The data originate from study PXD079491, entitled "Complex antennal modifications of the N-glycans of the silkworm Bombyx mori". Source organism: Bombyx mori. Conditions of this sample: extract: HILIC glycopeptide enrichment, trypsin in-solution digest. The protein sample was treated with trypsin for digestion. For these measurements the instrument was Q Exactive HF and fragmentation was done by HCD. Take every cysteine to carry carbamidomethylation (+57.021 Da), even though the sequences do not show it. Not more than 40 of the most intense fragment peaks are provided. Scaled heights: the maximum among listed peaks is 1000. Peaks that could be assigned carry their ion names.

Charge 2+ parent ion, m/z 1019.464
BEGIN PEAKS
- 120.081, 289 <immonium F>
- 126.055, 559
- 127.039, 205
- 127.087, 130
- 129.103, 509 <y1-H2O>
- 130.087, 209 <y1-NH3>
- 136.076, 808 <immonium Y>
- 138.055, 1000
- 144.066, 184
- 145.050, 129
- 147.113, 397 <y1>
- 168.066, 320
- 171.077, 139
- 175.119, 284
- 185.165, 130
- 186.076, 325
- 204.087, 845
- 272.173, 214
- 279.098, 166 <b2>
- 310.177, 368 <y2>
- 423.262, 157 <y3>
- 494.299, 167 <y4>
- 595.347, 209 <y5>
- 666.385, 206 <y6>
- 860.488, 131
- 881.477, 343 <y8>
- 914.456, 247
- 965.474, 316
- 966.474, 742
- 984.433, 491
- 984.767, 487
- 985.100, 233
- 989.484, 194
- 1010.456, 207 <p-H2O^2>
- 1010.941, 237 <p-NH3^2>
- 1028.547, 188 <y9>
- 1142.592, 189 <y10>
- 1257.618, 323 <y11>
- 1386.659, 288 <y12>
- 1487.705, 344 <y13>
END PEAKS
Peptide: YDSGQTEDNFSQATALYK, 99%
Elemental formula: C88H128N22O34
Theoretical neutral mass: 2036.8963 Da
Cleavages seen: 13 of 17